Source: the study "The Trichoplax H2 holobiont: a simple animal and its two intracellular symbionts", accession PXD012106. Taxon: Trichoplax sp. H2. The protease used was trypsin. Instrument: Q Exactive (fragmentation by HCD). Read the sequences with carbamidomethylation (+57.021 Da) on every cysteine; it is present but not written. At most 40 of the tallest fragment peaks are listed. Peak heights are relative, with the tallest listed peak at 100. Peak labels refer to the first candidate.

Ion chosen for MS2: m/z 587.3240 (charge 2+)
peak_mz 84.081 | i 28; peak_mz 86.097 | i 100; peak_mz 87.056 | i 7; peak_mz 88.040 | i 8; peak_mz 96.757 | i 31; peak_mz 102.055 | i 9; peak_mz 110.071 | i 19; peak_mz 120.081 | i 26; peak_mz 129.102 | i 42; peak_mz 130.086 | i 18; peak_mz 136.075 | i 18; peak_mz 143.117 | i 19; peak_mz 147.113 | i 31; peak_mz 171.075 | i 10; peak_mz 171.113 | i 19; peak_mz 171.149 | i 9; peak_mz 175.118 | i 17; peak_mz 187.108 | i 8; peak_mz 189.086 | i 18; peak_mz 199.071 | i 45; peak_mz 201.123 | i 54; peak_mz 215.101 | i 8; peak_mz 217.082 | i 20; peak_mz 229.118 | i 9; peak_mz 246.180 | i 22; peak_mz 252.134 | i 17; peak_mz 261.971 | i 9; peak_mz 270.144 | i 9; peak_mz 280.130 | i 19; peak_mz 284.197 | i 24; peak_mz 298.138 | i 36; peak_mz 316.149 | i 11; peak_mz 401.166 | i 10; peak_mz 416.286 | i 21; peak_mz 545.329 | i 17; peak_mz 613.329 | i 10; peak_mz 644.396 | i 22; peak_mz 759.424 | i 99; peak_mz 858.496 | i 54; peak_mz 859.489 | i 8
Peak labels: 147.113: y1, 246.180: y2, 416.286: y4, 545.329: y5, 644.396: y6, 759.424: y7, 858.496: y8, 217.082: b2, 316.149: b3, 129.102: y1-H2O, 130.086: y1-NH3, 199.071: b2-H2O, 298.138: b3-H2O, 102.055: a1, 189.086: a2, 143.117: internal GI-CO, 171.113: internal GI, 187.108: internal SV, 201.123: internal VE-CO, 215.101: internal VD, 229.118: internal VE, 401.166: internal DVEG, 84.081: K-NH3 immonium, 86.097: L/I immonium, 88.040: D immonium
Rank 1: ESVVDVEGIVK, probability 99%
Mods: none
Elemental formula: C51H88N12O19
Calculated monoisotopic mass: 1172.6289 Da
Error: +3.9 ppm
Observed mass: 1172.633 Da
Residues the ladder does not order: E1-S2, G8-I9